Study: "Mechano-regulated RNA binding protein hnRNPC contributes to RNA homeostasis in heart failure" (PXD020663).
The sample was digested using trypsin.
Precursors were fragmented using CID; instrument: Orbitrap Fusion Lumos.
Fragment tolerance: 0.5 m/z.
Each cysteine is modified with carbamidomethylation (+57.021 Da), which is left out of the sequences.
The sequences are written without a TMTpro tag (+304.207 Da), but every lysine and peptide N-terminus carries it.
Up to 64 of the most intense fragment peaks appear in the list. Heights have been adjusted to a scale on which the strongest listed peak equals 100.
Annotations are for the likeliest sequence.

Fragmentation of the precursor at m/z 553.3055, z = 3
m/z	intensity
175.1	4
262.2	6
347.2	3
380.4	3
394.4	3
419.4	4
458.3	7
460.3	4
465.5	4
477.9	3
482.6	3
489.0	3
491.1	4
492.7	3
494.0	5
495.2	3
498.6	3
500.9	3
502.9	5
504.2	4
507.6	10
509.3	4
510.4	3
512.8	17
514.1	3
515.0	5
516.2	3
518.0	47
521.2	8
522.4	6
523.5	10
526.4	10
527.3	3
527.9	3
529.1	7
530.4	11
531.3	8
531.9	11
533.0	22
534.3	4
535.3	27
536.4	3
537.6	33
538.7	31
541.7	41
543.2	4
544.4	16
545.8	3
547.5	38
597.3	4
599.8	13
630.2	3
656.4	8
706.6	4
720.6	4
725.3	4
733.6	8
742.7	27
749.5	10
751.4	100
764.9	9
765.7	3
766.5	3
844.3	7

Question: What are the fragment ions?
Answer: y1 +R at 175.1, y3 +TA at 347.2, y4 +I at 460.3, y5 +H at 597.3, y6 +Q at 725.3, y8^2 +TQ at 477.9, b8^2 at 656.4, b10^2 +TA at 742.7, b10-H2O^2 at 733.6, b7^2 or y10^2 at 599.8, precursor-H2O^3 at 547.5

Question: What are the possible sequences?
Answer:
#1 RENTQQHITAR	0.98

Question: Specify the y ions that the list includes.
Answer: y1, y3, y4, y5, y6 and y8.

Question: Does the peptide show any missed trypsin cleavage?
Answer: 1, on the C-terminal side of R1.